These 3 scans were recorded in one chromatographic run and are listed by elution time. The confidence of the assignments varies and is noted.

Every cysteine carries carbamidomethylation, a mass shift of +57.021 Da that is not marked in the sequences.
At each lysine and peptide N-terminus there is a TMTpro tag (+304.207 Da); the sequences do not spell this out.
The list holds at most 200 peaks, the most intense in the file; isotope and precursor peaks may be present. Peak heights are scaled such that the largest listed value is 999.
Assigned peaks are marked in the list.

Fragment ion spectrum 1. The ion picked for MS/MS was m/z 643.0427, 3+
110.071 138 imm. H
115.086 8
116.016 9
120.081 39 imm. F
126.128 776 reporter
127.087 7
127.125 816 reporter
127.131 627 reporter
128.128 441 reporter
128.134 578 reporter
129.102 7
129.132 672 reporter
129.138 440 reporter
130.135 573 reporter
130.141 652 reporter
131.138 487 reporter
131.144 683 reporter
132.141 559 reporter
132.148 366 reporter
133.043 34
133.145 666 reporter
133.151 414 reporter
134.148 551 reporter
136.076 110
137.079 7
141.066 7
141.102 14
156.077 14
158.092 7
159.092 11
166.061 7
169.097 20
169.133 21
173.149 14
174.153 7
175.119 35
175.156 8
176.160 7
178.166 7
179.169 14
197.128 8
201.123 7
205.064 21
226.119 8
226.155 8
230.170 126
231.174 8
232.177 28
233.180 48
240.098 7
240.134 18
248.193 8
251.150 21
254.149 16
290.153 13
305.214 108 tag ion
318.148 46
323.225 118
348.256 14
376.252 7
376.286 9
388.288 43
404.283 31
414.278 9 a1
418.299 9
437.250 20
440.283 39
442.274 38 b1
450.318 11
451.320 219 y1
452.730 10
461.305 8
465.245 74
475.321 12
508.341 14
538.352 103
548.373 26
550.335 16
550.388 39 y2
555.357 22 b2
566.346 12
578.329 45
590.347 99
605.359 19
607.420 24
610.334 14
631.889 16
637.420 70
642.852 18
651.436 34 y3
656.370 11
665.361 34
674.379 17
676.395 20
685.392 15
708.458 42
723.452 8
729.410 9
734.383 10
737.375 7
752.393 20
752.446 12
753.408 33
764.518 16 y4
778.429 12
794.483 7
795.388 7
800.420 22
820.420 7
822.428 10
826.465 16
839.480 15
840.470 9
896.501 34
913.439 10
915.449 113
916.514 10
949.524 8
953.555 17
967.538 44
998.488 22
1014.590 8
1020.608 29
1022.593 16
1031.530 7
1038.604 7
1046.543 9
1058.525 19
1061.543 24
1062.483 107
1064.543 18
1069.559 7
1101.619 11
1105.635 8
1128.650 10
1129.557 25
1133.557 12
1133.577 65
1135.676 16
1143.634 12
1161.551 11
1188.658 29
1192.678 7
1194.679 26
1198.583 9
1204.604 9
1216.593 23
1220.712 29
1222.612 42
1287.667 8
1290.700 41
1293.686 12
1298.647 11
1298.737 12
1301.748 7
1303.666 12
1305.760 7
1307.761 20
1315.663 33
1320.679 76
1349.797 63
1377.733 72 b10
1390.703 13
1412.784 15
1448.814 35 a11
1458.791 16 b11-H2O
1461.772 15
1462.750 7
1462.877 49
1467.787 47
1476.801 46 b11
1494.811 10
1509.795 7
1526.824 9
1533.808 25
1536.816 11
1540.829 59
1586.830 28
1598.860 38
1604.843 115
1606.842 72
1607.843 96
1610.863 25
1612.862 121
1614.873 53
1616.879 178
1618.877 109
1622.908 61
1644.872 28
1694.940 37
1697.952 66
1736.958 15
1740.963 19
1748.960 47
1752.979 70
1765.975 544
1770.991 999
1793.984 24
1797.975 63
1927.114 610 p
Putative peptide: HIFTASSDLTVK
Certainty: likely, 75%
Other candidates: none in contention

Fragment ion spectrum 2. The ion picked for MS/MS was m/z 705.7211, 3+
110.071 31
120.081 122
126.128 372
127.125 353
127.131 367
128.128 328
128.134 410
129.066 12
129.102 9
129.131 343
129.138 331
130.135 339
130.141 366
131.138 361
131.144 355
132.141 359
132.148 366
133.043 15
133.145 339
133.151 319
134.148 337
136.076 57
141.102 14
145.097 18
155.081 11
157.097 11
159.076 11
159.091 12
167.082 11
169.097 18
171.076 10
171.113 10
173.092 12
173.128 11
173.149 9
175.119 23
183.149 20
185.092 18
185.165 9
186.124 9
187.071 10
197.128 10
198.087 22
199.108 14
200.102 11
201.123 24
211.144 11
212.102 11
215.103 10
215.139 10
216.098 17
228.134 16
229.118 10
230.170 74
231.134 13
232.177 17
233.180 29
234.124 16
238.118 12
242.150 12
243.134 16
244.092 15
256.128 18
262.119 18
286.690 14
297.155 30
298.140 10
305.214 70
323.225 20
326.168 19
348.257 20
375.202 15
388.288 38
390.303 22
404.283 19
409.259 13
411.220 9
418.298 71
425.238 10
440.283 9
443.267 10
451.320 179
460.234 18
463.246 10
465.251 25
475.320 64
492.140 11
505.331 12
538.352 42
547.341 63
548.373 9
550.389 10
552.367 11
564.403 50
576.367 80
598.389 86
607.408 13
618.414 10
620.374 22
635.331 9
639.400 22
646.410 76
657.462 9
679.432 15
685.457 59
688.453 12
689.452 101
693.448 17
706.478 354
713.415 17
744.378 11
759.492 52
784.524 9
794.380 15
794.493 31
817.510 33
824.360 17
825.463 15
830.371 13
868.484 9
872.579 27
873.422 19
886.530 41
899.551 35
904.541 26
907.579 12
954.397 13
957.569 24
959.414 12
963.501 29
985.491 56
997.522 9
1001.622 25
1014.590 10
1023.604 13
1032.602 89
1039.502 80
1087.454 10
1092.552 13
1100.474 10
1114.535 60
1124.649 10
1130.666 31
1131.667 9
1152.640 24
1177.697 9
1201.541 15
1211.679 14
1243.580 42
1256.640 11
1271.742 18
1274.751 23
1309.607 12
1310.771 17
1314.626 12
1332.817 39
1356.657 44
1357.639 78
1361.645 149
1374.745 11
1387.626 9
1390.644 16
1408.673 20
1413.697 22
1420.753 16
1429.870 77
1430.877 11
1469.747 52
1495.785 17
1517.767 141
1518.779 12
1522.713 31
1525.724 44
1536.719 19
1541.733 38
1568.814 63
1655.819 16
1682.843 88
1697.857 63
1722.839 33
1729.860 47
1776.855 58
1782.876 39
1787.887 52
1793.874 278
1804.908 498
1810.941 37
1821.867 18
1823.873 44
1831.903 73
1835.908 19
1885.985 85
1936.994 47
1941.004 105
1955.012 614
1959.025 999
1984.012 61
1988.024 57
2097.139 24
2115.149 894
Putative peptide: none found

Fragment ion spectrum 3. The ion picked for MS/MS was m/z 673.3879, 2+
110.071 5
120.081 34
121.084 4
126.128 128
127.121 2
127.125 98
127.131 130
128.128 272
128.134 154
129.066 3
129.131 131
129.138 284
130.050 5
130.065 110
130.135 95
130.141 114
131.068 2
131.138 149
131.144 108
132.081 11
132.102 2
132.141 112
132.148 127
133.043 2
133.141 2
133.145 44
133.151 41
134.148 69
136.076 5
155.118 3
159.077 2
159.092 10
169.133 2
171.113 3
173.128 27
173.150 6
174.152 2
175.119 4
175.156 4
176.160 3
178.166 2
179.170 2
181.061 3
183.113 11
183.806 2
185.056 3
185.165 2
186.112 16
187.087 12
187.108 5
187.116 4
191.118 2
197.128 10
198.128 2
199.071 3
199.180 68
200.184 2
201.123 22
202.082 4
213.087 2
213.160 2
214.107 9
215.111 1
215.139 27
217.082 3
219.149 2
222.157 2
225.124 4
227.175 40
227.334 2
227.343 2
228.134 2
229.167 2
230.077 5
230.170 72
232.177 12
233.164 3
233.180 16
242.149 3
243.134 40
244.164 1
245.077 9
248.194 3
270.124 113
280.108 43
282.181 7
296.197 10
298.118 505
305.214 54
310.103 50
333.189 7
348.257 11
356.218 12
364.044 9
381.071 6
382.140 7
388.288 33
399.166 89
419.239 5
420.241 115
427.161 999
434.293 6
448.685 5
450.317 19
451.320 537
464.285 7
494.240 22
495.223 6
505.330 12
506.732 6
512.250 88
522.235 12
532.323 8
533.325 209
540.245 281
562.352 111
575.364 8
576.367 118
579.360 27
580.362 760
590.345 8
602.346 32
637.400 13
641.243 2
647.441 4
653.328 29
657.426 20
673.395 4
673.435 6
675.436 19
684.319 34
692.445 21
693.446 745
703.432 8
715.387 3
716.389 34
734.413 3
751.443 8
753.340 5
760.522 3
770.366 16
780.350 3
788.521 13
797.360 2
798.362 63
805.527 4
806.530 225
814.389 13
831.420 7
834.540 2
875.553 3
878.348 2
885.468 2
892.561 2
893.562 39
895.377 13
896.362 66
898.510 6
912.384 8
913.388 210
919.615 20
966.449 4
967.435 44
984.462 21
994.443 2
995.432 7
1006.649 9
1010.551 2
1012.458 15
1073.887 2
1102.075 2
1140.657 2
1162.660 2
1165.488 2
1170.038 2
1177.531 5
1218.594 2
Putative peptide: none found

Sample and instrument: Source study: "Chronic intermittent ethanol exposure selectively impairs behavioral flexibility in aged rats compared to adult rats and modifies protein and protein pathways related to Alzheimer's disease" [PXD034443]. Sample source (organism): Rattus norvegicus. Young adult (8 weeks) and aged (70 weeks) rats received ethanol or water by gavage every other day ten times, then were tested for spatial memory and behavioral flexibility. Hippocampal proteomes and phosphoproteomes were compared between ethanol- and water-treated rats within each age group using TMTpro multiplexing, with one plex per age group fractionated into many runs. Digestion enzyme: trypsin. The spectra were recorded on Q Exactive HF.